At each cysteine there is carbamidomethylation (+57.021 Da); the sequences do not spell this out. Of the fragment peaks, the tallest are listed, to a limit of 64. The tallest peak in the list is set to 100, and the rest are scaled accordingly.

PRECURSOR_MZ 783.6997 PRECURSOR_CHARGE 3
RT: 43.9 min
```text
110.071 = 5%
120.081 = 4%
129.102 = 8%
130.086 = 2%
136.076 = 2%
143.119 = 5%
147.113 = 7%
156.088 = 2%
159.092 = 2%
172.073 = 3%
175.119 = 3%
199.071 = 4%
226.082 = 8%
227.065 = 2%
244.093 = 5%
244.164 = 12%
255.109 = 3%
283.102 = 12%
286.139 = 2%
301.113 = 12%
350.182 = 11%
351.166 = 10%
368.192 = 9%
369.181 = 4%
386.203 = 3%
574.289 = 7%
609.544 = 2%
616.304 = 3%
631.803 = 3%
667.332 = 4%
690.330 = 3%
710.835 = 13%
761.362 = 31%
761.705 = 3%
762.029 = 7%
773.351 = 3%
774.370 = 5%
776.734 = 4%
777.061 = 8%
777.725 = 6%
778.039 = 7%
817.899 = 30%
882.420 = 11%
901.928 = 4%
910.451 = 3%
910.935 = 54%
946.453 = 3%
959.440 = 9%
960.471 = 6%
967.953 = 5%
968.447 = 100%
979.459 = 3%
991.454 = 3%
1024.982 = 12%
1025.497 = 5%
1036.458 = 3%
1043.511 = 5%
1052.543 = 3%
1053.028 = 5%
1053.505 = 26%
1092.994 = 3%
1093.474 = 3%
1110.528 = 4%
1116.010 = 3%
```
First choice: ENGIN(deam)GELTSADRETAEEVSAR, probability 0.99
Precursor mass error: +1.9 ppm
Backbone bonds with an ion: 15 of 21
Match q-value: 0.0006
Measured neutral mass: 2348.077 Da
Explained peaks:
```text
110.071 = 5% <unknown>
120.081 = 4% <unknown>
129.102 = 8% <unknown>
130.086 = 2% <unknown>
136.076 = 2% <unknown>
143.119 = 5% <unknown>
147.113 = 7% <unknown>
156.088 = 2% <unknown>
159.092 = 2% <unknown>
172.073 = 3% <NG internal>
175.119 = 3% <y1>
199.071 = 4% <unknown>
226.082 = 8% <b2-H2O>
227.065 = 2% <b2-NH3>
244.093 = 5% <b2>
244.164 = 12% <unknown>
255.109 = 3% <unknown>
283.102 = 12% <b3-H2O>
286.139 = 2% <GIN(deam) internal>
301.113 = 12% <b3>
350.182 = 11% <unknown>
351.166 = 10% <unknown>
368.192 = 9% <unknown>
369.181 = 4% <unknown>
386.203 = 3% <unknown>
574.289 = 7% <y10^2>
609.544 = 2% <unknown>
616.304 = 3% <unknown>
631.803 = 3% <y11^2>
667.332 = 4% <y12^2>
690.330 = 3% <y6>
710.835 = 13% <y13^2>
761.362 = 31% <y14^2>
761.705 = 3% <unknown>
762.029 = 7% <unknown>
773.351 = 3% <unknown>
774.370 = 5% <unknown>
776.734 = 4% <unknown>
777.061 = 8% <unknown>
777.725 = 6% <unknown>
778.039 = 7% <unknown>
817.899 = 30% <y15^2>
882.420 = 11% <y16^2>
901.928 = 4% <y17-H2O^2>
910.451 = 3% <unknown>
910.935 = 54% <y17^2>
946.453 = 3% <unknown>
959.440 = 9% <y18-H2O^2>
960.471 = 6% <unknown>
967.953 = 5% <unknown>
968.447 = 100% <y18^2>
979.459 = 3% <unknown>
991.454 = 3% <y9>
1024.982 = 12% <y19^2>
1025.497 = 5% <unknown>
1036.458 = 3% <unknown>
1043.511 = 5% <unknown>
1052.543 = 3% <unknown>
1053.028 = 5% <unknown>
1053.505 = 26% <y20^2>
1092.994 = 3% <unknown>
1093.474 = 3% <unknown>
1110.528 = 4% <y21^2>
1116.010 = 3% <unknown>
```

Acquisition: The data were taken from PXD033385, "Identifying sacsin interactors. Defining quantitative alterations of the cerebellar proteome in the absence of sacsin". Species in the dataset: Homo sapiens and Mus musculus. The sample: strain: C57BL/6; material: cerebellum; genotype: wild type; extract: whole tissue lysate (8 M urea); method: Orbitrap Exploris 480. The protease used was trypsin. Fragmentation type: HCD.